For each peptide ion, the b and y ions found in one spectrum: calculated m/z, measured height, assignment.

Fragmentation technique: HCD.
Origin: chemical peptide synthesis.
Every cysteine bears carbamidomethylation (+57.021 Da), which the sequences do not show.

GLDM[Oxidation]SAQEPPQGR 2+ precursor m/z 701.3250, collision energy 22
171.113 = 1 "b2"; 175.119 = 2 "y1"; 232.140 = 10 "y2"; 286.140 = 2 "b3"; 360.199 = 1 "y3"
433.175 = 5 "b4"; 457.252 = 6 "y4"; 520.207 = 3 "b5"; 554.305 = 100 "y5"; 558.759 = 6 "y10(2+)"
591.244 = 7 "b6"; 616.272 = 11 "y11(2+)"; 672.814 = 1 "y12(2+)"; 683.347 = 20 "y6"; 719.303 = 10 "b7"
811.406 = 15 "y7"; 848.345 = 48 "b8"; 882.443 = 8 "y8"; 945.398 = 3 "b9"; 969.475 = 8 "y9"
1042.451 = 1 "b10"; 1116.510 = 1 "y10"; 1170.510 = 7 "b11"; 1227.531 = 1 "b12"; 1231.537 = 1 "y11"

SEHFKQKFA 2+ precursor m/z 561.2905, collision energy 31
217.082 = 11 "b2"; 237.123 = 61 "y2"; 354.141 = 83 "b3"; 365.218 = 26 "y3"; 443.233 = 45 "b7(2+)"
453.253 = 100 "y7(2+)"; 493.277 = 13 "y4"; 501.209 = 19 "b4"; 516.767 = 66 "b8(2+)"; 621.372 = 28 "y5"
757.363 = 16 "b6"; 768.440 = 34 "y6"; 885.458 = 11 "b7"; 905.499 = 22 "y7"

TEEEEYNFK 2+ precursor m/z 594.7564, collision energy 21
147.113 = 2 "y1"; 231.098 = 69 "b2"; 294.181 = 5 "y2"; 360.140 = 13 "b3"; 408.224 = 6 "y3"
415.190 = 1 "y6(2+)"; 479.711 = 4 "y7(2+)"; 489.183 = 6 "b4"; 544.233 = 4 "y8(2+)"; 571.287 = 13 "y4"
618.225 = 4 "b5"; 700.330 = 14 "y5"; 781.289 = 2 "b6"; 829.373 = 26 "y6"; 895.332 = 1 "b7"
958.415 = 100 "y7"; 1042.400 = 1 "b8"; 1087.458 = 3 "y8"

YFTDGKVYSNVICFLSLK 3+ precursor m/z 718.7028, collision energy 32
147.113 = 15 "y1"; 260.197 = 12 "y2"; 311.139 = 54 "b2"; 347.229 = 40 "y3"; 412.187 = 8 "b3"
440.752 = 8 "y7(2+)"; 460.313 = 18 "y4"; 490.286 = 1 "y8(2+)"; 527.214 = 3 "b4"; 531.251 = 3 "b9(2+)"
584.235 = 1 "b5"; 588.272 = 6 "b10(2+)"; 607.381 = 27 "y5"; 637.806 = 4 "b11(2+)"; 672.355 = 1 "y11(2+)"
712.330 = 5 "b6"; 767.412 = 100 "y6"; 785.937 = 4 "y13(2+)"; 811.398 = 11 "b7"; 814.447 = 17 "y14(2+)"
871.961 = 8 "y15(2+)"; 880.496 = 87 "y7"; 922.485 = 46 "y16(2+)"; 974.462 = 5 "b8"; 979.565 = 15 "y8"
996.019 = 11 "y17(2+)"; 1061.494 = 4 "b9"; 1093.607 = 12 "y9"; 1175.537 = 15 "b10"; 1180.639 = 20 "y10"
1274.605 = 7 "b11"; 1343.703 = 28 "y11"; 1387.689 = 1 "b12"; 1442.771 = 11 "y12"

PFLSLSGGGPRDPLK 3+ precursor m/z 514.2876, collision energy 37
147.113 = 62 "y1"; 245.128 = 100 "b2"; 260.197 = 22 "y2"; 357.250 = 93 "y3"; 358.213 = 14 "b3"
420.240 = 1 "y8(2+)"; 445.245 = 9 "b4"; 448.751 = 4 "y9(2+)"; 472.277 = 2 "y4"; 492.267 = 15 "y10(2+)"
548.809 = 9 "y11(2+)"; 558.329 = 1 "b5"; 592.325 = 24 "y12(2+)"; 641.333 = 1 "b13(2+)"; 648.867 = 15 "y13(2+)"
722.401 = 11 "y14(2+)"; 725.430 = 5 "y6"; 782.452 = 6 "y7"; 839.473 = 10 "y8"; 896.495 = 31 "y9"
983.527 = 55 "y10"; 1096.611 = 9 "y11"; 1183.643 = 16 "y12"

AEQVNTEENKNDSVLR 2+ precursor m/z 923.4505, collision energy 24
175.119 = 16 "y1"; 201.087 = 5 "b2"; 288.203 = 7 "y2"; 329.146 = 48 "b3"; 387.271 = 7 "y3"
428.214 = 19 "b4"; 474.303 = 43 "y4"; 542.257 = 9 "b5"; 589.330 = 7 "y5"; 643.305 = 11 "b6"
652.826 = 7 "y11(2+)"; 703.373 = 29 "y6"; 709.847 = 50 "y12(2+)"; 759.381 = 54 "y13(2+)"; 772.347 = 7 "b7"
823.411 = 100 "y14(2+)"; 831.468 = 16 "y7"; 887.932 = 10 "y15(2+)"; 945.511 = 22 "y8"; 1074.554 = 32 "y9"
1143.528 = 7 "b10"; 1203.596 = 33 "y10"; 1257.571 = 7 "b11"; 1304.644 = 30 "y11"; 1372.598 = 34 "b12"
1418.687 = 56 "y12"; 1517.755 = 14 "y13"; 1558.698 = 9 "b14"; 1671.782 = 12 "b15"

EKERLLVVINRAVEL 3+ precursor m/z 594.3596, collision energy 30
132.102 = 47 "y1"; 258.145 = 2 "b2"; 261.145 = 8 "y2"; 328.690 = 2 "b5(2+)"; 360.213 = 2 "y3"
385.232 = 9 "b6(2+)"; 407.743 = 5 "y7(2+)"; 434.766 = 26 "b7(2+)"; 457.277 = 3 "y8(2+)"; 484.300 = 21 "b8(2+)"
540.842 = 4 "b9(2+)"; 543.289 = 2 "b4"; 587.351 = 7 "y5"; 656.373 = 4 "b5"; 675.914 = 11 "b11(2+)"
697.946 = 6 "y12(2+)"; 701.394 = 72 "y6"; 711.433 = 19 "b12(2+)"; 760.967 = 63 "b13(2+)"; 762.467 = 33 "y13(2+)"
769.457 = 21 "b6"; 814.478 = 100 "y7"; 825.489 = 74 "b14(2+)"; 868.525 = 36 "b7"; 913.547 = 64 "y8"
967.594 = 18 "b8"; 1012.615 = 19 "y9"; 1125.699 = 1 "y10"

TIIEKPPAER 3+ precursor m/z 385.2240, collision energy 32
175.119 = 12 "y1"; 215.139 = 17 "b2"; 236.629 = 2 "y4(2+)"; 285.156 = 24 "y5(2+)"; 349.203 = 9 "y6(2+)"
375.199 = 2 "y3"; 413.725 = 2 "y7(2+)"; 470.267 = 4 "y8(2+)"; 472.251 = 25 "y4"; 526.809 = 1 "y9(2+)"
569.304 = 100 "y5"; 697.399 = 16 "y6"; 826.442 = 9 "y7"

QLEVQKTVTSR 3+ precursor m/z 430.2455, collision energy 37
175.119 = 34 "y1"; 182.103 = 1 "y3(2+)"; 231.637 = 1 "y4(2+)"; 242.150 = 4 "b2"; 262.151 = 15 "y2"
346.208 = 3 "y6(2+)"; 363.199 = 75 "y3"; 371.193 = 4 "b3"; 410.238 = 1 "y7(2+)"; 459.772 = 3 "y8(2+)"
462.267 = 65 "y4"; 524.293 = 4 "y9(2+)"; 563.315 = 100 "y5"; 580.835 = 1 "y10(2+)"; 691.410 = 39 "y6"
819.468 = 13 "y7"; 918.537 = 2 "y8"

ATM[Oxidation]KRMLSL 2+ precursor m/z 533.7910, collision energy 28
132.102 = 41 "y1"; 173.092 = 66 "b2"; 219.134 = 35 "y2"; 424.728 = 58 "b7(2+)"; 447.749 = 50 "y7(2+)"
468.244 = 100 "b8(2+)"; 894.490 = 69 "y7"

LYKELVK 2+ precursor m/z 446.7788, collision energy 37
147.113 = 84 "y1"; 246.181 = 43 "y2"; 267.650 = 1 "b4(2+)"; 277.155 = 9 "b2"; 308.705 = 4 "y5(2+)"
324.192 = 5 "b5(2+)"; 359.265 = 49 "y3"; 390.237 = 16 "y6(2+)"; 405.250 = 6 "b3"; 488.308 = 67 "y4"
534.292 = 48 "b4"; 616.403 = 100 "y5"; 647.376 = 10 "b5"; 746.445 = 2 "b6"; 779.466 = 56 "y6"